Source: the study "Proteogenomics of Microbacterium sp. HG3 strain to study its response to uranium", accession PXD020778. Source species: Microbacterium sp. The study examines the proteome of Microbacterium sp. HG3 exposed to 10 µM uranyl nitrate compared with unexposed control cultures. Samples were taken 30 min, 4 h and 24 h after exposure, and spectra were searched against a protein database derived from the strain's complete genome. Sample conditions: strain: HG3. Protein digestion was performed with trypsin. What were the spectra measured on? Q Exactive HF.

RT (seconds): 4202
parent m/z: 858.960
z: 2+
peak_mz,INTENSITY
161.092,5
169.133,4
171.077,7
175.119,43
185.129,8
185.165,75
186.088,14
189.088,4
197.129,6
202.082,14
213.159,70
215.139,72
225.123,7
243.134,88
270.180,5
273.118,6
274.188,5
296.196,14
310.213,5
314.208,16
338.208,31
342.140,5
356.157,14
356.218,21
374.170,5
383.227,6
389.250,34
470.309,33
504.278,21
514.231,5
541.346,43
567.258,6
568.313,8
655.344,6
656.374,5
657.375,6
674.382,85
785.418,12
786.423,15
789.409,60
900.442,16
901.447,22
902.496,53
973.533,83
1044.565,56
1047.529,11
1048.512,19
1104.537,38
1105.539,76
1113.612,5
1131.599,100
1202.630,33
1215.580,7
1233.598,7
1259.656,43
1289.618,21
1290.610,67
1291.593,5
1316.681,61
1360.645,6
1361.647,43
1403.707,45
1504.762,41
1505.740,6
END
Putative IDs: {"VLTSGGASAAIDGIDTLR": "99%"}
Modified residues: none
Calculated mass: 1715.9054 Da
Explained intensity: 62%
Measured neutral mass: 1715.905 Da
Residues the ladder does not order: V1-L2, G13-I14, T16-L17
Fragment annotation:
161.092 int(TS-CO)
171.077 int(TS-H2O)
175.119 y_1
185.129 int(AI)
185.165 a_2
186.088 int(GGA)
189.088 int(TS)
197.129 int(LT-H2O)
202.082 int(SGG)
213.159 b_2
215.139 int(LT)
273.118 int(SGGA)
296.196 b_3-H2O
314.208 b_3
383.227 b_4-H2O
389.250 y_3
504.278 y_4
568.313 b_7-H2O
655.344 b_8-H2O
656.374 y_6-H2O
674.382 y_6
789.409 y_7
902.496 y_8
973.533 y_9
1044.565 y_10
1131.599 y_11
1202.630 y_12
1259.656 y_13
1316.681 y_14
1403.707 y_15
1504.762 y_16
Further peaks fit a co-eluting peptide: ELLAGQGFDEDAPVVR, 2+, precursor 858.43. Ions: b_2 243.134, y_2 274.188, b_3 356.218, y_4 470.309, y_5 541.346, y_7 785.418, y_8 900.442, y_10 1104.537, y_12 1289.618, y_13 1360.645